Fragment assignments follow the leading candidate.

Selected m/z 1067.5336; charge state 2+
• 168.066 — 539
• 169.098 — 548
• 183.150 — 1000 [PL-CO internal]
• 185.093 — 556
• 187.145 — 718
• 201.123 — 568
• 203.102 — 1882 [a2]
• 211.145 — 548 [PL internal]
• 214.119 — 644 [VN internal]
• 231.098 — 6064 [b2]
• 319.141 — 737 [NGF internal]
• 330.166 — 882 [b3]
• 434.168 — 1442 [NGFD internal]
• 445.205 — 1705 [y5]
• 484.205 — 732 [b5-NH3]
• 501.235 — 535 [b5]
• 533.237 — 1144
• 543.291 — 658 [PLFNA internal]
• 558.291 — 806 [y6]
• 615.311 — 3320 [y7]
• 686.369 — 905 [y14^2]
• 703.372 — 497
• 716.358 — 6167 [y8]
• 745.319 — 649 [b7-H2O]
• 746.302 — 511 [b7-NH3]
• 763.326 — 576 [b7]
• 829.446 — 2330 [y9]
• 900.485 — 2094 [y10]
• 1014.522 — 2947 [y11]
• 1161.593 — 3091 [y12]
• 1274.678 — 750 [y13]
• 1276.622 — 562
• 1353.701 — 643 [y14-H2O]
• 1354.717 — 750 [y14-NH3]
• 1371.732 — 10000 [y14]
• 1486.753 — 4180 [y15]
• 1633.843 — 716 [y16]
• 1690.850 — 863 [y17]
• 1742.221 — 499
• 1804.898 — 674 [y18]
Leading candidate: TEVNGFDPLFNAITGLN[-17.0265]GSGK
Conf.: 70%
Measured neutral mass: 2133.053 Da

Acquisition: Sample organism: Homo sapiens. Sample conditions: strain: HAP1; material: cells; dose: 5 µM; time: 4 hours; extract: diGly (ubiquitin remnant) peptide enrichment. The peptides come from proteins digested with trypsin. The instrument was Q Exactive Plus, and the fragmentation method was HCD.